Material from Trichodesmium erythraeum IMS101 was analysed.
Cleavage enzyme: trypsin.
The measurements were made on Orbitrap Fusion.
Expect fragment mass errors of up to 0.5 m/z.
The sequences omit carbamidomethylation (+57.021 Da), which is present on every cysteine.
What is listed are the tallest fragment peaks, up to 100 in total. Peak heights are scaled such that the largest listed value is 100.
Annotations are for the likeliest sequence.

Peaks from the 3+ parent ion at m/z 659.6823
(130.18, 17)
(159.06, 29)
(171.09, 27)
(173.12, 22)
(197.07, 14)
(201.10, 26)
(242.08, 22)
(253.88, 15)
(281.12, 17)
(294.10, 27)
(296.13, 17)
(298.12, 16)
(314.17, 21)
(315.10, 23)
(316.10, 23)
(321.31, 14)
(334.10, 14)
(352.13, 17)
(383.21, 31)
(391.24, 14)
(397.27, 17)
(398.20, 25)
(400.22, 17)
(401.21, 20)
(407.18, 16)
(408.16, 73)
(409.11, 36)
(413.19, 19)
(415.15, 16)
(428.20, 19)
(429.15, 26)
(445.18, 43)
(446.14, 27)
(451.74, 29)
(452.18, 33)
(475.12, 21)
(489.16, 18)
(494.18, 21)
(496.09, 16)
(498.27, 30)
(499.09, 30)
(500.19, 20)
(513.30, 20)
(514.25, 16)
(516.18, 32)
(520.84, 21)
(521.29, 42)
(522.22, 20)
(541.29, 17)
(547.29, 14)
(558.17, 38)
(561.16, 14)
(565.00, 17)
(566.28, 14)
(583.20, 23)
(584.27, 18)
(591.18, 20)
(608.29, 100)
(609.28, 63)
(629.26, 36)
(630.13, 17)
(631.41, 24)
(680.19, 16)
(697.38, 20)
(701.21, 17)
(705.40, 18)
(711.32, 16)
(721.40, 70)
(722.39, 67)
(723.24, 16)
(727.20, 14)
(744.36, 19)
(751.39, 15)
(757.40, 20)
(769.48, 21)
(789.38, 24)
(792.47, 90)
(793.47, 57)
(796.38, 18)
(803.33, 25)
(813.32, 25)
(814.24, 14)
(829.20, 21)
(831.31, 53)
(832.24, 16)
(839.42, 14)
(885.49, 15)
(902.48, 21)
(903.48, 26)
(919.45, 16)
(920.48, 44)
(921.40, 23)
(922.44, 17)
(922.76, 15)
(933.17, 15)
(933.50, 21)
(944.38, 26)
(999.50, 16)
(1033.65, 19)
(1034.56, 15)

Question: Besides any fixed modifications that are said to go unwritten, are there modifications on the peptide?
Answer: No.

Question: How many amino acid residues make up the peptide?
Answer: Peptide length = 17 residues.

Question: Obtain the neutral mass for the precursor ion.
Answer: 1976.025 Da. Working: subtract the proton mass 1.00728 from the m/z, then multiply by 3.

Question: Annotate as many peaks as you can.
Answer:
294.10	y2 +FK
408.16	y3 +N
521.29	y4 +L
608.29	y5 +S
721.40	y6 +I
792.47	y7 +A
920.48	y8 +Q
1033.65	y9 +L
445.18	b3 +WEE
516.18	b4 +A
629.26	b5 +I
744.36	b6 +D
831.31	b7 +S
944.38	b8 +L
298.12	b2-H2O
813.32	b7-H2O
803.33	a7
159.06	Imm-W
522.22	y4+i
630.13	b5+i
793.47	y7+i
814.24	b7-H2O+i
832.24	b7+i
921.40	y8+i
1034.56	y9+i

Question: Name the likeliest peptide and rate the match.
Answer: WEEAIDSLLQAISLNFK
P(correct): 0.99

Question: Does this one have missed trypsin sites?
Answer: No missed cleavages.

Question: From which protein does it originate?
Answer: TPR repeat (Tery_1499, Q115N9), residues 229 to 245.